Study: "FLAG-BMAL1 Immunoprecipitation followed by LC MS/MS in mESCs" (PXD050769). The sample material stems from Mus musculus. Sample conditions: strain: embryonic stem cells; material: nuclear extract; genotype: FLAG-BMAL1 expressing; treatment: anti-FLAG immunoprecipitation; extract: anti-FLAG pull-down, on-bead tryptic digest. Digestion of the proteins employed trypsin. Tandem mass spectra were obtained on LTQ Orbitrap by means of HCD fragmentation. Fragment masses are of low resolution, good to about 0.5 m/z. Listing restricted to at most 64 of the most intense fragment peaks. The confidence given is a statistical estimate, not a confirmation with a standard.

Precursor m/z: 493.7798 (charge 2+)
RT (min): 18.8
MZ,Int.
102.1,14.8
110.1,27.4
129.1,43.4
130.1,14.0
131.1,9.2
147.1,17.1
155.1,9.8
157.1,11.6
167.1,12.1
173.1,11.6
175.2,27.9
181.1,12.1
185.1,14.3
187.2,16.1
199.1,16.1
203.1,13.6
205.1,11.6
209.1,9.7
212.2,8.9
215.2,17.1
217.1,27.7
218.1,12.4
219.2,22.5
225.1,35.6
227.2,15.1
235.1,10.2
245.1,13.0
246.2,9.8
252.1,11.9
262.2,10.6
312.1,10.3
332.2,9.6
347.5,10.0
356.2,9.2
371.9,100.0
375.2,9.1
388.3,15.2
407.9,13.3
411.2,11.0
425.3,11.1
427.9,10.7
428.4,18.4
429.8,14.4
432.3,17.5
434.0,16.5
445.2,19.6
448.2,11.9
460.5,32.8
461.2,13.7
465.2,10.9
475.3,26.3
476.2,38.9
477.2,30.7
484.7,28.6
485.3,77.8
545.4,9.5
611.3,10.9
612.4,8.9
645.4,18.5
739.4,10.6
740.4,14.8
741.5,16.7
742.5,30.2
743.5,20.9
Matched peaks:
147.1	y1 +K
332.2	y3 +GK
445.2	y4 +L
645.4	y6 +SI
742.5	y7 +P
371.9	y7^2+
245.1	b2 +ED
129.1	y1-H2O
227.2	b2-H2O
102.1	a1
217.1	a2
484.7	parent-H2O^2+
Proposed peptide: EDPSILGKK, near certain
Chemical formula: C43H75N11O15; Calculated mass: 985.5444 Da; Intensity explained: 28%; Bond coverage: 5 of 8